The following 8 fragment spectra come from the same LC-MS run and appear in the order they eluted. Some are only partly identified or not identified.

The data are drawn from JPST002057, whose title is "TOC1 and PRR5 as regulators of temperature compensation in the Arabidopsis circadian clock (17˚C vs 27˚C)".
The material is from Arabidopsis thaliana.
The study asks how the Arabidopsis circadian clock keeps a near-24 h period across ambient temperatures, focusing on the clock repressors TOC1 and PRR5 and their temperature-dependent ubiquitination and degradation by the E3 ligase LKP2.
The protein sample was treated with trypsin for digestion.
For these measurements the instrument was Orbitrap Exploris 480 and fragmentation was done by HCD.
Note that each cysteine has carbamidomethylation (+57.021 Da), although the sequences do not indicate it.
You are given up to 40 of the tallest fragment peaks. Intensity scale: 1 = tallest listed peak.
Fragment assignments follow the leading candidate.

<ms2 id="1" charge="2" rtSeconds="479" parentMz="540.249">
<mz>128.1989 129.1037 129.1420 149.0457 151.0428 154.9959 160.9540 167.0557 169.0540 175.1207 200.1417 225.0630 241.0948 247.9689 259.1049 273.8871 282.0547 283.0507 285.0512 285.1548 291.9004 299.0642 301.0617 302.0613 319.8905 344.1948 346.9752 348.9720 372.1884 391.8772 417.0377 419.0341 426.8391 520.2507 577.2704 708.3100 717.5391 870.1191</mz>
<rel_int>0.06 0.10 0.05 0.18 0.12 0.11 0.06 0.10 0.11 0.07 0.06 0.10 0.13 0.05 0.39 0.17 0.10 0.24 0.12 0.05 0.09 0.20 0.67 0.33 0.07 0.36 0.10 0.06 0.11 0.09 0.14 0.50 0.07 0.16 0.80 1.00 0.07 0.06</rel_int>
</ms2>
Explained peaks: 175.1207 (y1), 241.0948 (b4-H2O), 259.1049 (b4), 285.1548 (GGGI internal), 344.1948 (a5), 372.1884 (b5), 520.2507 (y6), 577.2704 (y7), 708.3100 (y8)
Proposed sequence: SGGGIMGGGGSSR (0.90)
Explained intensity: 42%; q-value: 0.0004

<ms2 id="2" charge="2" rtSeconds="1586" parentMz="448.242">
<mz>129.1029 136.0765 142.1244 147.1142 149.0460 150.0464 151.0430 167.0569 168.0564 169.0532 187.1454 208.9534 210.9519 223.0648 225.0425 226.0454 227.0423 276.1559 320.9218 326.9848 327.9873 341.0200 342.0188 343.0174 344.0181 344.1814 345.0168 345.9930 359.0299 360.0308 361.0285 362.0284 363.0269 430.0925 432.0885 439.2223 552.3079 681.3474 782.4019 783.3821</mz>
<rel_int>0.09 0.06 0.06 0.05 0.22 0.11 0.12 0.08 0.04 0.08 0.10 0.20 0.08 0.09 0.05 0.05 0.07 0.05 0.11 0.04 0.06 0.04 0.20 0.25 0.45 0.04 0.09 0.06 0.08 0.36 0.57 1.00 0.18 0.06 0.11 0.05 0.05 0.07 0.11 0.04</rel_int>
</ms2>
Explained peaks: 129.1029 (y1-H2O), 136.0765 (imm. Y), 147.1142 (y1), 187.1454 (a2), 276.1559 (y2), 344.1814 (b3), 439.2223 (y3), 552.3079 (y4), 681.3474 (y5), 782.4019 (y6)
Proposed sequence: LTELYEK (0.90)
Explained intensity: 12%; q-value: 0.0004

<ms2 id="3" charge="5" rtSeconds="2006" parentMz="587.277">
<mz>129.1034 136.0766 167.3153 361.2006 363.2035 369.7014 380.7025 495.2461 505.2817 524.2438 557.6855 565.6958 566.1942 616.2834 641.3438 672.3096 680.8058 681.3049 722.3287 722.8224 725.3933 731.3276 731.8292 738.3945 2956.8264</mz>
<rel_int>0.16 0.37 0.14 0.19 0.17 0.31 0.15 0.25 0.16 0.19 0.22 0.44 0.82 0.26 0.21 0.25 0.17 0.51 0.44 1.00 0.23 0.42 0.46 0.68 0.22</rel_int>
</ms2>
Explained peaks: 136.0766 (imm. Y), 369.7014 (y6++), 616.2834 (b11++), 641.3438 (y5), 680.8058 (b12++), 722.3287 (b13-H2O++), 722.8224 (b13-NH3++), 731.3276 (b13++), 731.8292 (b13++ iso1), 738.3945 (y6)
Proposed sequence: SRGTEQYHSQGETLQNGASYPHSLER (0.60) or another sequence or form (0.40)

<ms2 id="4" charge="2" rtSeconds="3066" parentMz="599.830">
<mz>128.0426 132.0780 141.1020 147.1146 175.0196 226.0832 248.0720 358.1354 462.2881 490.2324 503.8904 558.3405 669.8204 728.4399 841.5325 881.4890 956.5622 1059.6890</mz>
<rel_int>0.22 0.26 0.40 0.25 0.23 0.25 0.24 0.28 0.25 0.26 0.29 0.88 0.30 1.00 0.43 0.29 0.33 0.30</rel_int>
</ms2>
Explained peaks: 226.0832 (b2-NH3), 358.1354 (b3), 558.3405 (y5), 728.4399 (y7), 841.5325 (y8), 956.5622 (y9)
Proposed sequence: NQDLGIGLVNR (0.90)
Explained intensity: 49%; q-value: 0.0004; Protein match: DNA-directed RNA polymerase subunit beta'' (rpoC2, P56764); Position in protein: 266-276

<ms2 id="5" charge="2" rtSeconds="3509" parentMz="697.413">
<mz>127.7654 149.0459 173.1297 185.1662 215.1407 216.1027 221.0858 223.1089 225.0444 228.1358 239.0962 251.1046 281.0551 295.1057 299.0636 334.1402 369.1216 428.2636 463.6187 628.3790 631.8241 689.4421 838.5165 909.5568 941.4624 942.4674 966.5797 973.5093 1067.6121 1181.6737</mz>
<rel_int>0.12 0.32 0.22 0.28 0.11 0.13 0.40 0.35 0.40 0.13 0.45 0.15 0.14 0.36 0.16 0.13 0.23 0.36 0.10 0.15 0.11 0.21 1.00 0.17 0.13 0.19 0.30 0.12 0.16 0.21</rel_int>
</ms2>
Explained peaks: 185.1662 (a2), 428.2636 (y4), 628.3790 (y6), 838.5165 (y8), 909.5568 (y9), 966.5797 (b10), 1067.6121 (y11), 1181.6737 (y12)
Proposed sequence: VLNTGAPITVPVGR (0.90)
Explained intensity: 36%; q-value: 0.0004

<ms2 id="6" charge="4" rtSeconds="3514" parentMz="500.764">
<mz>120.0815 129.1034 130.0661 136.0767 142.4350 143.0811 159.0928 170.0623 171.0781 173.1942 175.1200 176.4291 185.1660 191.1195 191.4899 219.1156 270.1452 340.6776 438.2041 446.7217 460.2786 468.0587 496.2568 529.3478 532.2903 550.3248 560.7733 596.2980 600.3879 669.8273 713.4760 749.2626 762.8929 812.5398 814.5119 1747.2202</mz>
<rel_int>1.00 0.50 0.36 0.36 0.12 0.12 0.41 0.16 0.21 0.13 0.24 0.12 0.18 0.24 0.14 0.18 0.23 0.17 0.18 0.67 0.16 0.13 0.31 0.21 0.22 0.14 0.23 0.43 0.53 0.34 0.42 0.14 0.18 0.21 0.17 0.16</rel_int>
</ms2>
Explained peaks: 120.0815 (imm. F), 136.0767 (imm. Y), 175.1200 (y1), 191.1195 (FA-CO internal), 219.1156 (FA internal), 340.6776 (y5++), 438.2041 (y7-NH3++), 446.7217 (y7++), 460.2786 (b4-H2O), 496.2568 (y8++), 532.2903 (b5-NH3), 560.7733 (y9++), 596.2980 (y10++), 669.8273 (y11++)
Proposed sequence: QIVHALFAEVPDRYGER (0.90)
Explained intensity: 49%; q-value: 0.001

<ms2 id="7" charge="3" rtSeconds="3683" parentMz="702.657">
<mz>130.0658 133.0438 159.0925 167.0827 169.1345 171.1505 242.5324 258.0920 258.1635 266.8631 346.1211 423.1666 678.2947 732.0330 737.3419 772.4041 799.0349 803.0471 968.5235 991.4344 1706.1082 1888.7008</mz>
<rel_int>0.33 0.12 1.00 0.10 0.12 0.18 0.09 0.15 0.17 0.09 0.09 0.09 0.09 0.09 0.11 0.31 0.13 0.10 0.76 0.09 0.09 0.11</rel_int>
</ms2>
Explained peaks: 133.0438 (imm. C(cam)), 423.1666 (b3), 772.4041 (y7), 968.5235 (y9)
Proposed sequence: VYCCGQPCLPVGQSDLPR (0.50) or VYCCGQPCLPVGQSDIPR (0.10) or another sequence or form (0.40)
The I/L forms fit the peaks equally well.

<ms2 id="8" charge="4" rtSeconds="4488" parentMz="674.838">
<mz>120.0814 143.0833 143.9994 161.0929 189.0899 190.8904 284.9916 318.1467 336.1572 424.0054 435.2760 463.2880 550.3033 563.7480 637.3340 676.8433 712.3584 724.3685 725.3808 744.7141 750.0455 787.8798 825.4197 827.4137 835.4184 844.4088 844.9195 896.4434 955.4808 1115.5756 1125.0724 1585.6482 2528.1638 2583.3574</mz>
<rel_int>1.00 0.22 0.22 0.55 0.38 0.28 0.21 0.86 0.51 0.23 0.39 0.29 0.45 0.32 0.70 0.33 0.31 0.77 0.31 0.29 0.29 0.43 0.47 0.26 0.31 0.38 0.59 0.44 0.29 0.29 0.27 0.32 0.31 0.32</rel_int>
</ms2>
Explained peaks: 120.0814 (imm. F), 161.0929 (a2), 189.0899 (b2), 318.1467 (b3-H2O), 336.1572 (b3), 435.2760 (y3), 550.3033 (y4), 637.3340 (y5), 724.3685 (y6), 750.0455 (y19+++), 787.8798 (b13++), 825.4197 (y7), 835.4184 (b14-H2O++), 844.4088 (b14++), 896.4434 (y8), 1115.5756 (y19-H2O++)
Proposed sequence: TSFIPDKECQRPDLLATSSDFLR (0.99)
Explained intensity: 61%; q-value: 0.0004; Protein match: WD repeat-containing protein LWD2 (LWD2, Q38960); Position in protein: 87-109